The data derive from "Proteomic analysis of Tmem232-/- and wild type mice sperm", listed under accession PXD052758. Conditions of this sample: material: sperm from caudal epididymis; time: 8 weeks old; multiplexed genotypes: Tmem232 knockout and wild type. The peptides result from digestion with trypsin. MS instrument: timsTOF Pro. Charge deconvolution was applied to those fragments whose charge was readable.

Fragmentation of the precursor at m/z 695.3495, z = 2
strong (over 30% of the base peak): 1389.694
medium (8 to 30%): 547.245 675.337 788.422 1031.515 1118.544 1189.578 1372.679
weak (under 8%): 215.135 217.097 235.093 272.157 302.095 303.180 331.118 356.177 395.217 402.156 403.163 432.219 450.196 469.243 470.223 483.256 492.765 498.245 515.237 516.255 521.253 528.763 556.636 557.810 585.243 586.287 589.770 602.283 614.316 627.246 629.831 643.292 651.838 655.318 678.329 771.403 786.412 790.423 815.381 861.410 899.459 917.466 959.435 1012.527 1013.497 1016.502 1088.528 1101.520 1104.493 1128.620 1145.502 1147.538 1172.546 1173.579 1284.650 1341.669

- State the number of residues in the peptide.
  The peptide is 13 residues long.

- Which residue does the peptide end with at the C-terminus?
  Arginine (R).

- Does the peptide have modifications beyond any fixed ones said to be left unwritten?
  No, nothing to report.

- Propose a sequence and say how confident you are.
  SLASNELKDEGAR - confident

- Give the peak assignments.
  y3 303.180, y4 432.219, y5 547.245, y6 675.337, y7 788.422, y8 917.466, y9 1031.515, y9(2+) 516.255, y10 1118.544, y11 1189.578, y12(2+) 651.838, b3 272.157, b6 602.283, y7-NH3 771.403, y8-H2O 899.459, y9-H2O 1013.497, y10-NH3 1101.520, y11-NH3 1172.546, y11-H2O(2+) 586.287, y12-H2O 1284.650, b6-NH3 585.243, parent 1389.694

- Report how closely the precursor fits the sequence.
  That is an error of -3.7 ppm, since the calculated m/z is 695.3521.

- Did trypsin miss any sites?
  Yes, 1; the enzyme did not cut after K8.

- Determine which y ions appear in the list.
  y3, y4, y5, y6, y7, y8, y9, y10, y11 and y12.